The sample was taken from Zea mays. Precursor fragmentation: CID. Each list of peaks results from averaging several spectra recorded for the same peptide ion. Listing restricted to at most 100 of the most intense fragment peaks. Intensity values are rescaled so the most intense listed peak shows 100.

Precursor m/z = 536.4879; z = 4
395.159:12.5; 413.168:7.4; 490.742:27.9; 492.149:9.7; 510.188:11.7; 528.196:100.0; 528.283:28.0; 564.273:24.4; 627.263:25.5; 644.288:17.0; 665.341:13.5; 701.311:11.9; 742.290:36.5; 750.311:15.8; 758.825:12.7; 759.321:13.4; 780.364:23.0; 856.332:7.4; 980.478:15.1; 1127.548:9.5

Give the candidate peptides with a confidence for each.
1) HSSTDVDNC(+57.02)FSLDHPFHK (prob. 0.99)

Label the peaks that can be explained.
  395.16 b4-H2O
  413.17 b4
  490.74 y8²⁺
  510.19 b5-H2O
  528.20 b5
  528.28 y4
  564.27 y9²⁺
  627.26 b6
  644.29 y10²⁺
  665.34 y5
  701.31 y11²⁺
  742.29 b7
  750.31 y12-NH3²⁺
  758.83 y12²⁺
  759.32 y12²⁺ 13C
  780.36 y6
  856.33 b8
  980.48 y8
  1127.55 y9